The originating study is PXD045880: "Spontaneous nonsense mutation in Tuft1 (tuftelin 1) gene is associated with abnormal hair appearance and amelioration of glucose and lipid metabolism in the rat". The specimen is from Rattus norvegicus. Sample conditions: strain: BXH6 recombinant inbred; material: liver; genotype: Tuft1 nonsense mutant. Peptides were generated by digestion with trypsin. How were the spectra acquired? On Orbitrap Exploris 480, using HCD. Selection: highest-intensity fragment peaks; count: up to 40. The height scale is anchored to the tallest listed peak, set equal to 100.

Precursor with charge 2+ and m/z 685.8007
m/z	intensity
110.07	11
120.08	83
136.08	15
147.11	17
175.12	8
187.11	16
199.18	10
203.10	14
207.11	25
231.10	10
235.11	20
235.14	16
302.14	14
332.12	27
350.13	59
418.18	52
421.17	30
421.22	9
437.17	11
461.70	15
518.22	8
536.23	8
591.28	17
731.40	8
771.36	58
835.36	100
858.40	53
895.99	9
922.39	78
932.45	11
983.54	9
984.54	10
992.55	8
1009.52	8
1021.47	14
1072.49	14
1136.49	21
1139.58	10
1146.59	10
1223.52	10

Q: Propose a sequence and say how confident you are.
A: FSDVSPM[Oxidation]GLPC[Methylthio]R
Probability correct: 0.99
Other possibilities: none found

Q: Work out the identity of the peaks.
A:
immonium F 120.08
y1 175.12
internal-VS 187.11
a2 207.11
b2 235.11
internal-SDV 302.14
b3-H2O 332.12
b3 350.13
y7++ 418.18
y3 421.17
y8++ 461.70
b5-H2O 518.22
b5 536.23
y5 591.28
y7-CH4SO 771.36
y7 835.36
y8-CH4SO 858.40
y8 922.39
y9 1021.47
y10-CH4SO 1072.49
y10 1136.49
y11 1223.52

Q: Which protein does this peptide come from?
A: Cytochrome P450 2B3 (Cyp2b3, P13107), residues 359 to 370.

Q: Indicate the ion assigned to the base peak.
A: Peak at m/z 835.36, assigned y7: the last 7 residues (PMGLPCR), charge 1+.

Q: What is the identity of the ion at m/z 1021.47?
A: The ion y9 gives the peak at m/z 1021.47; it corresponds to the last 9 residues (VSPMGLPCR), charge 1+.